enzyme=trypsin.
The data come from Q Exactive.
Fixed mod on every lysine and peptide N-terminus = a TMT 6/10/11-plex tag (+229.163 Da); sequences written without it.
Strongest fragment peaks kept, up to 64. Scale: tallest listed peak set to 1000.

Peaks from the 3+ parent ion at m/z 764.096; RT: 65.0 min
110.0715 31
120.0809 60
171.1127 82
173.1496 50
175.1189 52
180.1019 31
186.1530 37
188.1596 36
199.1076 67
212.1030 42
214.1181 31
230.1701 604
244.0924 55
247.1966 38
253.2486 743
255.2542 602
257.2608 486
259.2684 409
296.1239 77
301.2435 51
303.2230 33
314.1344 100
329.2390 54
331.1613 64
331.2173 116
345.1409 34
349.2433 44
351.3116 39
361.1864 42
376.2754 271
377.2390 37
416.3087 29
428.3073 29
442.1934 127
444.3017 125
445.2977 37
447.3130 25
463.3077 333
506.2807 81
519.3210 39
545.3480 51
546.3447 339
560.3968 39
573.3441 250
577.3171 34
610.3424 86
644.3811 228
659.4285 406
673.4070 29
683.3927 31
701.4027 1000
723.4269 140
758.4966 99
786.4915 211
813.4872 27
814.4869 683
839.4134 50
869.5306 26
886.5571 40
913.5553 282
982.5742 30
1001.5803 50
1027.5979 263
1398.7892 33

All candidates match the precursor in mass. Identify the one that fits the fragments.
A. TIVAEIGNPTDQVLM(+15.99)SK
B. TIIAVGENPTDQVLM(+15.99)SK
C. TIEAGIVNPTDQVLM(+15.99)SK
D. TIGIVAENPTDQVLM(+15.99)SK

(C)

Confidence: firm, 99%
Fragment ions: internal-GI at 171.1127, internal-PT at 199.1076, internal-NP at 212.1030, internal-VN at 214.1181, cleaved tag at 230.1701, internal-DQ at 244.0924, internal-PTD-H2O at 296.1239, a(1) at 303.2230, internal-PTD at 314.1344, b(1) at 331.2173, internal-TDQ at 345.1409, y(1) at 376.2754, a(2) at 416.3087, internal-PTDQ at 442.1934, b(2) at 444.3017, y(2)-H2O at 445.2977, y(2) at 463.3077, a(3) at 545.3480, y(3)-CH4SO at 546.3447, b(3) at 573.3441, y(3) at 610.3424, b(4) at 644.3811, y(4)-CH4SO at 659.4285, a(5) at 673.4070, b(5)-H2O at 683.3927, b(5) at 701.4027, y(4) at 723.4269, y(5)-CH4SO at 758.4966, a(6) at 786.4915, b(6) at 814.4869, y(6)-CH4SO at 886.5571, b(7) at 913.5553, y(7)-CH4SO at 1001.5803, b(8) at 1027.5979